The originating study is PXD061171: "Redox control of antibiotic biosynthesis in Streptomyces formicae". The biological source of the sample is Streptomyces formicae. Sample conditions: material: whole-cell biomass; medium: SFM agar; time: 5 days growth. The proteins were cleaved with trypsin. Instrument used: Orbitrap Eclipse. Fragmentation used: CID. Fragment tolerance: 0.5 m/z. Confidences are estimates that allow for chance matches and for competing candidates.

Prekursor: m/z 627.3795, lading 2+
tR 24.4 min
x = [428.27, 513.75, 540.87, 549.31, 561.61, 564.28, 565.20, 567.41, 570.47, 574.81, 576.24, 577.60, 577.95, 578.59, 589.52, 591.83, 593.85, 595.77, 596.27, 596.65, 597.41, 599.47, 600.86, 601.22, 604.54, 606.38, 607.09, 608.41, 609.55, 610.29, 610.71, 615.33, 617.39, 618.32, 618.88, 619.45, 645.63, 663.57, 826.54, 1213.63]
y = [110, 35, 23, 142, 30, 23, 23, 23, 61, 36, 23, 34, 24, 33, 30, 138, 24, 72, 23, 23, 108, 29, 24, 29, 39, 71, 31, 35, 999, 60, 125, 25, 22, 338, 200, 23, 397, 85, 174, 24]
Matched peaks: [(428.27, "y3 +RPR"), (826.54, "b4"), (618.32, "prec-H2O++")]
Sequences that fit:
1. (+304.21)-RLHDRPR (70%)
Neutral mass: 1252.744 Da